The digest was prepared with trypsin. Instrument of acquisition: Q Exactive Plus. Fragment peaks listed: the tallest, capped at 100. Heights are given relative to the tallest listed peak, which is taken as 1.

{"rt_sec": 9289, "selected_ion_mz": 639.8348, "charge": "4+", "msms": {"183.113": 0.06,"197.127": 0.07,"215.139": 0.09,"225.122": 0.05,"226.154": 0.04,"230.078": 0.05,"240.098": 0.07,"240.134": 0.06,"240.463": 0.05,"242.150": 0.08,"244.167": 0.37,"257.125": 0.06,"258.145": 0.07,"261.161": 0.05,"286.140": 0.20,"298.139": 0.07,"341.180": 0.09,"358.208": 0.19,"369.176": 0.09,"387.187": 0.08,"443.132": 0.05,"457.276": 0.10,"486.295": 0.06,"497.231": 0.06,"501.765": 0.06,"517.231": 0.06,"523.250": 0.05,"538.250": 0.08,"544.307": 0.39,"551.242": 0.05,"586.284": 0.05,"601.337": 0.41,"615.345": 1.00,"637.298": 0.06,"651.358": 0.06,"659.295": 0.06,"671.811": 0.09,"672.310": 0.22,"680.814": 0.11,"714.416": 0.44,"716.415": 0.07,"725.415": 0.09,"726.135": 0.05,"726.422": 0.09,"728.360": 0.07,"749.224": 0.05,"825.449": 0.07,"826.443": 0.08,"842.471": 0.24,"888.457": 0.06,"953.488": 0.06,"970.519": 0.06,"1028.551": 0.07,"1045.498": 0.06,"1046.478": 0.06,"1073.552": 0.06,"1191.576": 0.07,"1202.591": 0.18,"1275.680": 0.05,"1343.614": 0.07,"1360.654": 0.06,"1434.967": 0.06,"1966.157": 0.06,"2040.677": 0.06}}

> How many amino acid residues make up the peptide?
The peptide has 24 residues.

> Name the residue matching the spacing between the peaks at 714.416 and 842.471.
The gap comes to 128.055. The residue that fits is glutamine (Q), residue mass 128.059.

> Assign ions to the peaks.
internal LT-H2O: 197.127
internal LT: 215.139
y2-H2O: 226.154
internal LQ: 242.150
y2: 244.167
internal QQ: 257.125
a3: 258.145
b3: 286.140
y3-NH3: 341.180
y3: 358.208
b4-H2O: 369.176
b4: 387.187
y4: 457.276
b5-H2O: 497.231
y5: 544.307
b6: 586.284
y6: 615.345
b12(2+): 637.298
b13-H2O(2+): 671.811
b13(2+): 680.814
y7: 714.416
b14-H2O(2+): 728.360
y8-NH3: 825.449
y8: 842.471
y9: 970.519

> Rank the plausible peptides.
DGLTQADKDTLDSLLQQVASVNPK (very strong, 99%)